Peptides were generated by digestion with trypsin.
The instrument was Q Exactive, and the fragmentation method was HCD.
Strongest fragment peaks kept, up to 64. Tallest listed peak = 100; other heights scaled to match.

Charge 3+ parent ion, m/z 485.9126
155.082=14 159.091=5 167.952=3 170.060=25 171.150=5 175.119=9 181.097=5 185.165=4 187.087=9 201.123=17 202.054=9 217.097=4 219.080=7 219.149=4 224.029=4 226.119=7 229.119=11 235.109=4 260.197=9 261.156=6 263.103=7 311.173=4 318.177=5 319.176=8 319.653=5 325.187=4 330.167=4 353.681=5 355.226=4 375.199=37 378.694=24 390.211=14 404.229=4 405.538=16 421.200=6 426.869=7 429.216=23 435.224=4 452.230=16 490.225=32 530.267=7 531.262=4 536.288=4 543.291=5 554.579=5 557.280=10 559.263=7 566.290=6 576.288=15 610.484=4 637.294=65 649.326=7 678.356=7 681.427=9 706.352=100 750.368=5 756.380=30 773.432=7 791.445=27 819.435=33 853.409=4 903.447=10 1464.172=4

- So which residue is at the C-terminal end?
  Lysine [K].

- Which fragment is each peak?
  261.156 y2; 318.177 y3; 353.681 b6++; 375.199 y4; 452.230 y12+++; 490.225 y5; 637.294 y6; 649.326 b5; 678.356 a6; 706.352 b6; 791.445 a7; 819.435 b7

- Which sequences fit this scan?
  1. TRLDYGIFDGGNK (prob. 99%)